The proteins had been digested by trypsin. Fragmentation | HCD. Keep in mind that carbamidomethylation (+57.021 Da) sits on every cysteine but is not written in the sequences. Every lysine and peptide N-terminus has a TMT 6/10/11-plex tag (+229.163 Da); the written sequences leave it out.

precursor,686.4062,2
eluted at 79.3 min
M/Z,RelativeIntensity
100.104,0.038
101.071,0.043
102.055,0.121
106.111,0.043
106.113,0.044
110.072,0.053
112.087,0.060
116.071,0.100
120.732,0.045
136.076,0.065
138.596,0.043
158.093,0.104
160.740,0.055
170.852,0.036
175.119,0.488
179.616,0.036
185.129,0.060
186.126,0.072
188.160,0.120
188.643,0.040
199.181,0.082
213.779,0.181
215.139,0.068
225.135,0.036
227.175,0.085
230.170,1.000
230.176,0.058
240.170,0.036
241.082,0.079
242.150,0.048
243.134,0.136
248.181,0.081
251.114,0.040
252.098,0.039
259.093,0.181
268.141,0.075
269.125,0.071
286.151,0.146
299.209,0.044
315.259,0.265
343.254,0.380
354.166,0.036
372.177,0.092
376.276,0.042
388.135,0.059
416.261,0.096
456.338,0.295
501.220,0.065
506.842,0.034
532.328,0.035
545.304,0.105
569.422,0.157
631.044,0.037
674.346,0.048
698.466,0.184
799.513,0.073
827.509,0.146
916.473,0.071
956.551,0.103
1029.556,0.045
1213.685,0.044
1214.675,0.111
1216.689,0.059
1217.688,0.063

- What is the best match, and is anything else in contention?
    LILEEEIQR, confident

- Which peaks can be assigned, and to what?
  175.119 (y1 +R); 416.261 (y3 +IQ); 545.304 (y4 +E); 674.346 (y5 +E); 916.473 (y7 +LE); 1029.556 (y8 +I); 343.254 (b1 +L); 456.338 (b2 +I); 569.422 (b3 +L); 698.466 (b4 +E); 827.509 (b5 +E); 956.551 (b6 +E); 158.093 (y1-17); 286.151 (y2-17); 315.259 (a1); 799.513 (a5); 354.166 (internal LEE-18); 372.177 (internal LEE); 388.135 (internal EEE); 501.220 (internal LEEE); 101.071 (Q immonium); 102.055 (E immonium); 112.087 (R-17 immonium); 230.170 (intact tag)

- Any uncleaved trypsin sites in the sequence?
  None were missed.

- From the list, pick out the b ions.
  b1, b2, b3, b4, b5 and b6.

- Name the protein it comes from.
  RE68959p (CG31258, A8WHM0), residues 547 to 555; number of other genes with the same peptide: 1.